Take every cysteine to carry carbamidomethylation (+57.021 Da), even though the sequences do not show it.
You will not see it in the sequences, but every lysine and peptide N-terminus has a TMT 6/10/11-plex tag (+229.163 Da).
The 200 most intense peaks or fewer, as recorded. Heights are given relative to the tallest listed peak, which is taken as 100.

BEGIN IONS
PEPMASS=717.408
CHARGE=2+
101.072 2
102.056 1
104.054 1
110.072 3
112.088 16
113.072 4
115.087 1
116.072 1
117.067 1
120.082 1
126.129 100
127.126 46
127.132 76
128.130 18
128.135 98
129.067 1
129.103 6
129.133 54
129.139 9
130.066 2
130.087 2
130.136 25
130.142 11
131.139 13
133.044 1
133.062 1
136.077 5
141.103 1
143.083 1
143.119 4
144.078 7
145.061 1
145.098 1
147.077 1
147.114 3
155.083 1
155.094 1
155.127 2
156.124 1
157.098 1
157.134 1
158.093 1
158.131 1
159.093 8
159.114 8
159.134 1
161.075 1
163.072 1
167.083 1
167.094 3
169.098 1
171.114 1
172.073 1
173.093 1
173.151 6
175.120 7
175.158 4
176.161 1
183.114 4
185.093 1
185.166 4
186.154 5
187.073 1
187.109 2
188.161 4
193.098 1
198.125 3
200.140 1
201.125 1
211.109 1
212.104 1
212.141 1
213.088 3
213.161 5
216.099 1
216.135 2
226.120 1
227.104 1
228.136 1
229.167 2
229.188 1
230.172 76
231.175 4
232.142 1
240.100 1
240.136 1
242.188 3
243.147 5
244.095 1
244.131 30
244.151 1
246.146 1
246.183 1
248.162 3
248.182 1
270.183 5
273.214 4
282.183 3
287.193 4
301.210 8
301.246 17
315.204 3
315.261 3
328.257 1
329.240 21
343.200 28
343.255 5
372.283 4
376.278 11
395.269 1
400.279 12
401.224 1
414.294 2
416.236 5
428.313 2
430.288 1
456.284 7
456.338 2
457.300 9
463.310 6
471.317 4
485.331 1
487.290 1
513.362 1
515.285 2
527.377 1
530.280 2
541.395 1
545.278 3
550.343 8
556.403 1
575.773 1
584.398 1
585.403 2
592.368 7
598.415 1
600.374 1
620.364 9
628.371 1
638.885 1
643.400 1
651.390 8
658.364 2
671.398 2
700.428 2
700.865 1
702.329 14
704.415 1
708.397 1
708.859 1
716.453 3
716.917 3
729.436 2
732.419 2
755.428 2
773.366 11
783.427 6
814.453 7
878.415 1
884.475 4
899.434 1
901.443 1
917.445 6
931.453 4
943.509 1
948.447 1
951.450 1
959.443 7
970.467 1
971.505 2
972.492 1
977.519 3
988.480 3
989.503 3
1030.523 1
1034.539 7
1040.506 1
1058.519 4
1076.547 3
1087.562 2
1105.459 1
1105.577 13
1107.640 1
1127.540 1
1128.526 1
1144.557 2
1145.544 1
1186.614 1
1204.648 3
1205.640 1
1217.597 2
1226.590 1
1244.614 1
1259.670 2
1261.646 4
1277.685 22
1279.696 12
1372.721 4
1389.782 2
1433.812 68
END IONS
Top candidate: VAGYYTSSK
P(correct): 0.99
Mods: only the fixed ones; Calculated monoisotopic mass: 1432.7968 Da; Intensity explained: 62%; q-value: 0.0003; Species: Cupriavidus necator; Cleavage: one end was not made by the enzyme; Stretches of unproven order: none
Fragment ions: 126.13 tag reporter | 128.14 tag reporter | 127.13 tag reporter | 230.17 intact tag | 1433.81 prec | 129.13 tag reporter | 127.13 tag reporter | 130.14 tag reporter | 329.24 b_1 | 128.13 tag reporter | 301.25 a_1 | 131.14 tag reporter | 1105.58 y_8 | 400.28 b_2 | 130.14 tag reporter | 376.28 y_1 | 129.14 tag reporter | 620.36 b_4 | 457.30 b_3 | 550.34 y_3 | 651.39 y_4 | 1034.54 y_7 | 814.45 y_5 | 592.37 a_4 | 463.31 y_2 | 783.43 b_5 | 136.08 immonium Y | 372.28 a_2 | 884.48 b_6 | 231.18 intact tag 13C | 977.52 y_6 | 755.43 a_5 | 1087.56 y_8-H2O | 971.51 b_7 | 943.51 a_7 | 708.40 prec-H2O^2

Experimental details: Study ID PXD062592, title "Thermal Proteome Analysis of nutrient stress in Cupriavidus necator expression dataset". The sample was sourced from Cupriavidus necator H16. Sample details: strain: H16; material: cells. Peptides were generated by digestion with trypsin. The instrument used was Q Exactive. Fragments with a clear isotope pattern were recalculated as singly charged ions.